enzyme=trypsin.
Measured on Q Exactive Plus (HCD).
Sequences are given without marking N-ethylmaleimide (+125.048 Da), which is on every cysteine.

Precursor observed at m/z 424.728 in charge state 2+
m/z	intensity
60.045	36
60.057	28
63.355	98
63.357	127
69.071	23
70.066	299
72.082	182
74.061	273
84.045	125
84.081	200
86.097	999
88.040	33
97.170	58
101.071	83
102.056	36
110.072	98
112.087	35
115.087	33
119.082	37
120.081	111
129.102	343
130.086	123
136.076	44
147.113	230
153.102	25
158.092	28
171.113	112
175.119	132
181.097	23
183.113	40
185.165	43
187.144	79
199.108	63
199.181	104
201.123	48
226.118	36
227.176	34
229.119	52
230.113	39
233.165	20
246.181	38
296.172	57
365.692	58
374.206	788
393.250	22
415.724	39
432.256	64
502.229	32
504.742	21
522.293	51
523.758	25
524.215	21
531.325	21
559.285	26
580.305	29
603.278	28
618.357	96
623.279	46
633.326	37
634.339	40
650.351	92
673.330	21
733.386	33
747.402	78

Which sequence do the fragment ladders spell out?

The 2+ precursor ion, m/z 424.728, has neutral mass 847.441 Da.

Beginning at water plus a proton (19.018), read the y ions from the C-terminus:
y1 147.113: +128.095 = K
y2 246.181: +99.068 = V
y3 393.250: +147.069 = F
y4 522.293: +129.043 = E
y5 650.351: +128.058 = Q
y6 747.402: +97.051 = P
From the last y ion up to MH+: 101.05 = T

b ladder, read from the N-terminal end, beginning with a proton (1.007):
b2 199.108: +198.101 = perhaps P + T (order unknown)
b 603.278: +404.170 = an unresolved gap
The last b ion falls 227.16 short of MH+ minus water, which corresponds to perhaps K + V (order unknown)

The assignment is TPQEFVK, and calculation gives its mass as 847.444 Da.

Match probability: 99%
Fragment assignments:
m/z 147.113: y1
m/z 246.181: y2
m/z 393.250: y3
m/z 522.293: y4
m/z 650.351: y5
m/z 747.402: y6
m/z 374.206: y6++
m/z 199.108: b2
m/z 603.278: b5
m/z 129.102: y1-H2O
m/z 130.086: y1-NH3
m/z 633.326: y5-NH3
m/z 365.692: y6-NH3++
m/z 181.097: b2-H2O
m/z 74.061: a1
m/z 171.113: a2
m/z 415.724: precursor-H2O++
m/z 226.118: int PQ
m/z 502.229: int PQEF
m/z 70.066: imm. P
m/z 72.082: imm. V
m/z 84.045: imm. E-H2O
m/z 84.081: imm. K-NH3
m/z 101.071: imm. Q
m/z 102.056: imm. E
m/z 120.081: imm. F